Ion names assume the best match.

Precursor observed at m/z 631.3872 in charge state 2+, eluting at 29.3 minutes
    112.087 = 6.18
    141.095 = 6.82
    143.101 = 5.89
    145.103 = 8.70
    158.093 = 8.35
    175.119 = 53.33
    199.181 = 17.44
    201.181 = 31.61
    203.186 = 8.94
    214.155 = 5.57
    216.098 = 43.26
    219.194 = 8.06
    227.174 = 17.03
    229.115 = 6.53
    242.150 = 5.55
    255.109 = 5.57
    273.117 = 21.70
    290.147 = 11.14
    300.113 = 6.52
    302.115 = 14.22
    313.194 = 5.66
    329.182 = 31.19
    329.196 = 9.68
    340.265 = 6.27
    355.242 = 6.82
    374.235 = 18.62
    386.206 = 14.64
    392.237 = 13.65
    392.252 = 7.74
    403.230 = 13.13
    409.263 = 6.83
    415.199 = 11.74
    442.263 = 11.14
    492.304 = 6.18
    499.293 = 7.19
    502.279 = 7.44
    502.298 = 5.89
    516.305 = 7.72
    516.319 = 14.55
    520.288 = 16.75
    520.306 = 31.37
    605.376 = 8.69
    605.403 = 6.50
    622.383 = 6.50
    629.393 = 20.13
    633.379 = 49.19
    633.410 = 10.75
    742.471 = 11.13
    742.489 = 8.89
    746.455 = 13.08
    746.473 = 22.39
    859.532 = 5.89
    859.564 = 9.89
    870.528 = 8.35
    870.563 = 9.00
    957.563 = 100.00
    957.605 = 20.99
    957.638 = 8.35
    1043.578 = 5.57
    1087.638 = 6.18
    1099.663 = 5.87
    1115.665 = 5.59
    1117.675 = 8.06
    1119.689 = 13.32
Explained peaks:
175.119 → y1
290.147 → y2
403.230 → y3
516.319 → y4
629.393 → y5
742.489 → y6
870.528 → y7
392.252 → b1
520.306 → b2
633.379 → b3
746.473 → b4
859.564 → b5
158.093 → y1-NH3
273.117 → y2-NH3
386.206 → y3-NH3
499.293 → y4-NH3
502.298 → b2-H2O
492.304 → a2
605.403 → a3
622.383 → parent-H2O^2
112.087 → Imm-R-NH3
First choice: [iTRAQ8plex]-SQLLILDR 60% / [iTRAQ8plex]-SQLLIIDR 35%
Observed mass: 1260.760 Da

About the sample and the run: Taxonomy: Rattus norvegicus. Sample details: strain: Sprague-Dawley; material: whole brain tissue; time: 24 h after surgery; mixed groups: cecal ligation and puncture sepsis and sham surgery. The protease here was trypsin. Run on TripleTOF 5600.